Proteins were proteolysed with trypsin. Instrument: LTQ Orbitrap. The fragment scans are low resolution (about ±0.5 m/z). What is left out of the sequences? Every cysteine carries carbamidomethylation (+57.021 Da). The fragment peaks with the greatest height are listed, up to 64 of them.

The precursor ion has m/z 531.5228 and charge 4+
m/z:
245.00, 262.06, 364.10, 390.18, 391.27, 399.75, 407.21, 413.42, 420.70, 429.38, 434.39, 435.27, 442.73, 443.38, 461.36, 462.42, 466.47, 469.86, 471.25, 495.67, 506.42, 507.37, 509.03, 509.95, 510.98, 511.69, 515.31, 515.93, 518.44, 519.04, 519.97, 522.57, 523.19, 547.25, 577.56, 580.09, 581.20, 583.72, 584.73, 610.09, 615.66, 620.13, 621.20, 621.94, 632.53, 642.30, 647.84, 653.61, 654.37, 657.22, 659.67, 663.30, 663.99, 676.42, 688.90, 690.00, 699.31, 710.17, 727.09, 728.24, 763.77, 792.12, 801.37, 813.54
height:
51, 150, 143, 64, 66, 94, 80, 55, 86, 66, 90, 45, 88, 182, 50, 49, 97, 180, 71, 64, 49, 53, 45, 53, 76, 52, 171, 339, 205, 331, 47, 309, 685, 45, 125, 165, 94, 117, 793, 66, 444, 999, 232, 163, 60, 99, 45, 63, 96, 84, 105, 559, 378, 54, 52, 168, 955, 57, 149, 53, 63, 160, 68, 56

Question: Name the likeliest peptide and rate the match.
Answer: FNNFGM[Oxidation]ASALIQHEFRPK
P(correct): 99%
Lower-ranked matches: none

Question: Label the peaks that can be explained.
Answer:
m/z 245.00: b2-NH3
m/z 262.06: b2
m/z 407.21: y6^2
m/z 442.73: y11^3
m/z 466.47: y12^3
m/z 469.86: b9-H2O^2
m/z 515.31: y13^3
m/z 523.19: b4
m/z 547.25: y4
m/z 580.09: b5
m/z 584.73: y9^2
m/z 620.13: y10^2
m/z 659.67: b17^3 or y17^3
m/z 663.30: y11^2
m/z 676.42: y5
m/z 699.31: y12^2
m/z 710.17: b6-NH3
m/z 727.09: b6
m/z 728.24: b6 iso1
m/z 813.54: y6

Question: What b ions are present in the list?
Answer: b2, b4, b5 and b6.